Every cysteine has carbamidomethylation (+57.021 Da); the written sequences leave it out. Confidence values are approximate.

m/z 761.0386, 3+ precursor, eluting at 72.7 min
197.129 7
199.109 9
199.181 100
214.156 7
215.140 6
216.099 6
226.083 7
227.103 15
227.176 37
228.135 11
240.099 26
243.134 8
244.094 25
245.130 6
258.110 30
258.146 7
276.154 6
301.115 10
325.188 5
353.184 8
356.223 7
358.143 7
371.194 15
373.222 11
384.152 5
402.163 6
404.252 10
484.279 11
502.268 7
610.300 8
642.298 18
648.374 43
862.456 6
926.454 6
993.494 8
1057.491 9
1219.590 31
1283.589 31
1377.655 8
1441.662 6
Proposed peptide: IIEQINEGTPEMMM[Oxidation]PFKEK
Match confidence: 0.55
Other candidates: IIEQINEGTPEMM[Oxidation]MPFKEK 0.40
The peaks do not settle the modification site.
Fragment annotation for the leading candidate:
int. TP: 199.109
a2: 199.181
int. IE-CO: 215.140
int. NE-CO: 216.099
int. NE-H2O: 226.083
int. PE: 227.103
b2: 227.176
int. IN: 228.135
int. EQ-H2O: 240.099
int. IE: 243.134
int. NE: 244.094
int. PF: 245.130
int. EQ: 258.110
y2-H2O: 258.146
y2: 276.154
int. NEG: 301.115
int. IEQ-H2O: 353.184
b3: 356.223
int. PEM: 358.143
int. IEQ: 371.194
int. NEGT: 402.163
y3: 404.252
b4: 484.279
int. PFKE: 502.268
y10-CH4SO++: 610.300
y10++: 642.298
y5: 648.374
y7-CH4SO: 862.456
y7: 926.454
y8-CH4SO: 993.494
y8: 1057.491
y10-CH4SO: 1219.590
y10: 1283.589
y12-CH4SO: 1377.655
y12: 1441.662

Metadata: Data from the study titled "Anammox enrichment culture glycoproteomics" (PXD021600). The study covers Candidatus Kuenenia stuttgartensis and Candidatus Brocadia sapporoensis. Conditions of this sample: material: enrichment culture biomass. The proteins had been digested by trypsin. Spectra were recorded on Q Exactive using HCD fragmentation.